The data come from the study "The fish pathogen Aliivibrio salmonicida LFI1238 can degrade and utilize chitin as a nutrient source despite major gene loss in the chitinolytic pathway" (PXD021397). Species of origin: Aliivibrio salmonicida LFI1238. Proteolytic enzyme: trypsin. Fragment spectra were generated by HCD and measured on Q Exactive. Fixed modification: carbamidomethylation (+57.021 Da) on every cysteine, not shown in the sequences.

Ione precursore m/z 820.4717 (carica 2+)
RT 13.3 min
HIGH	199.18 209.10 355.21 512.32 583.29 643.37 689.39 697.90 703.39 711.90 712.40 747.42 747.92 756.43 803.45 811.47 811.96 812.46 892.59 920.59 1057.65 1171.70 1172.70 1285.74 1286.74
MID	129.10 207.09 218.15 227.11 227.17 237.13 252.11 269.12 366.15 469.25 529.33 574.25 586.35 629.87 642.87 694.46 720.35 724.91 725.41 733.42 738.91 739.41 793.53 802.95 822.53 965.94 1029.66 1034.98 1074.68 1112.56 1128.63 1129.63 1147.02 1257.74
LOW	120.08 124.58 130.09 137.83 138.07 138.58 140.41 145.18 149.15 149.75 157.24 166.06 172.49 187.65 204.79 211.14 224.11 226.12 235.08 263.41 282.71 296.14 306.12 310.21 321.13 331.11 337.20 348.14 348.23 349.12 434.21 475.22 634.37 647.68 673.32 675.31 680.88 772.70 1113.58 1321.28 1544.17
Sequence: LIERPIVVHNNHAK
Confidence in the match: 99%
Competing matches: -
Formula: C73H122N24O19; Calculated mass: 1638.9318 Da; Precursor mass error: -1.8 ppm; Matched intensity: 73%; Protein match: Arsenate reductase (VSAL_I2385, B6EJT8); Protein's organism: Aliivibrio salmonicida; Measured neutral mass: 1638.929 Da
Peak identities: 812.46 (prec-NH3 2+ iso1), 811.96 (prec-NH3 2+), 643.37 (b11 2+), 712.40 (b12 2+ iso1), 747.92 (b13 2+ iso1), 920.59 (b8), 711.90 (b12 2+), 747.42 (b13 2+), 199.18 (a2), 512.32 (b4), 355.21 (y3), 1057.65 (b9), 209.10 (int. HA), 811.47 (prec-H2O 2+), 1286.74 (b11 iso1), 892.59 (a8), 1172.70 (b10 iso1), 583.29 (y5), 1285.74 (b11), 703.39 (b12-NH3 2+), 1171.70 (b10), 1129.63 (y10 iso1), 642.87 (y11 2+), 720.35 (y6), 469.25 (y4), 218.15 (y2), 1128.63 (y10), 586.35 (b10 2+), 252.11 (int. HN), 366.15 (int. HNN), 237.13 (int. VH), 129.10 (y1-H2O), 739.41 (b13-NH3 2+ iso1), 529.33 (b9 2+), 1257.74 (a11), 1029.66 (a9), 227.17 (b2), 738.91 (b13-NH3 2+), 634.37 (b11-H2O 2+), 224.11 (int. HN-CO), 337.20 (y3-H2O), 310.21 (int. PIV), 211.14 (int. PI), 130.09 (y1-NH3)